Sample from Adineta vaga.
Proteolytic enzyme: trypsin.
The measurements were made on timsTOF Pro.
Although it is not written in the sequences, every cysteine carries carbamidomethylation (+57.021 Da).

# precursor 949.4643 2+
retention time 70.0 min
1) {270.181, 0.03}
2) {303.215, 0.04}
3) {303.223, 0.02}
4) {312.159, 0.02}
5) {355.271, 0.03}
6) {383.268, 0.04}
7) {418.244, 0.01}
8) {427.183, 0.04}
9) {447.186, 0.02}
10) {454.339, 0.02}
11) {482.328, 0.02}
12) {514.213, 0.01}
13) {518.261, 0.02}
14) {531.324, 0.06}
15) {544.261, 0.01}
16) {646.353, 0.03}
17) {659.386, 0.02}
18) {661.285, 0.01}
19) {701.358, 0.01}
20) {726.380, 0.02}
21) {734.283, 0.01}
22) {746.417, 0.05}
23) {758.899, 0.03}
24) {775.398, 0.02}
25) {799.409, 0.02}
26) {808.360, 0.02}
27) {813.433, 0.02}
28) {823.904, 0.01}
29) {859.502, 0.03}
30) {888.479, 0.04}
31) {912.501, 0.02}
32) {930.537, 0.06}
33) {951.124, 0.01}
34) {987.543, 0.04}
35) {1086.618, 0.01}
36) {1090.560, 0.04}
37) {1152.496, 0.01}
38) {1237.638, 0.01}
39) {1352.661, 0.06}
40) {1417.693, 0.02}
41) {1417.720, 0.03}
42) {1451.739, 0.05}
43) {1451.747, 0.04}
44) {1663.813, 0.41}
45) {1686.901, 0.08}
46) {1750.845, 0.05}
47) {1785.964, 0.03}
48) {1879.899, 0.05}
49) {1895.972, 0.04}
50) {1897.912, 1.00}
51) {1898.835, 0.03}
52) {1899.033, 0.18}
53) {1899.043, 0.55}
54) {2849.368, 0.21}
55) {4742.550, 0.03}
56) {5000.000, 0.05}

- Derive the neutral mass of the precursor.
  A neutral mass of 1896.914 Da follows from (m/z − 1.00728) × 2.

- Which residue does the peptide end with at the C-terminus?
  R = arginine.

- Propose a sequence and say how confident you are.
  FSPDVDFCALSQLDKR (near certain)

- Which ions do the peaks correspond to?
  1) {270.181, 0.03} n/a
2) {303.215, 0.04} y(2)
3) {303.223, 0.02} n/a
4) {312.159, 0.02} int(PDV)
5) {355.271, 0.03} n/a
6) {383.268, 0.04} n/a
7) {418.244, 0.01} y(3)
8) {427.183, 0.04} int(PDVD)
9) {447.186, 0.02} b(4)
10) {454.339, 0.02} n/a
11) {482.328, 0.02} n/a
12) {514.213, 0.01} n/a
13) {518.261, 0.02} n/a
14) {531.324, 0.06} y(4)
15) {544.261, 0.01} n/a
16) {646.353, 0.03} n/a
17) {659.386, 0.02} y(5)
18) {661.285, 0.01} b(6)
19) {701.358, 0.01} n/a
20) {726.380, 0.02} y(12)++
21) {734.283, 0.01} int(PDVDFC)
22) {746.417, 0.05} y(6)
23) {758.899, 0.03} n/a
24) {775.398, 0.02} n/a
25) {799.409, 0.02} n/a
26) {808.360, 0.02} b(7)
27) {813.433, 0.02} n/a
28) {823.904, 0.01} y(14)-NH3++
29) {859.502, 0.03} y(7)
30) {888.479, 0.04} n/a
31) {912.501, 0.02} n/a
32) {930.537, 0.06} y(8)
33) {951.124, 0.01} n/a
34) {987.543, 0.04} n/a
35) {1086.618, 0.01} n/a
36) {1090.560, 0.04} y(9)
37) {1152.496, 0.01} b(10)
38) {1237.638, 0.01} y(10)
39) {1352.661, 0.06} y(11)
40) {1417.693, 0.02} n/a
41) {1417.720, 0.03} n/a
42) {1451.739, 0.05} y(12)
43) {1451.747, 0.04} n/a
44) {1663.813, 0.41} y(14)
45) {1686.901, 0.08} n/a
46) {1750.845, 0.05} y(15)
47) {1785.964, 0.03} n/a
48) {1879.899, 0.05} n/a
49) {1895.972, 0.04} n/a
50) {1897.912, 1.00} precursor
51) {1898.835, 0.03} n/a
52) {1899.033, 0.18} n/a
53) {1899.043, 0.55} n/a
54) {2849.368, 0.21} n/a
55) {4742.550, 0.03} n/a
56) {5000.000, 0.05} n/a

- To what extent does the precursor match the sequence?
  m/z (calc) = 949.4593; error = +5.3 ppm.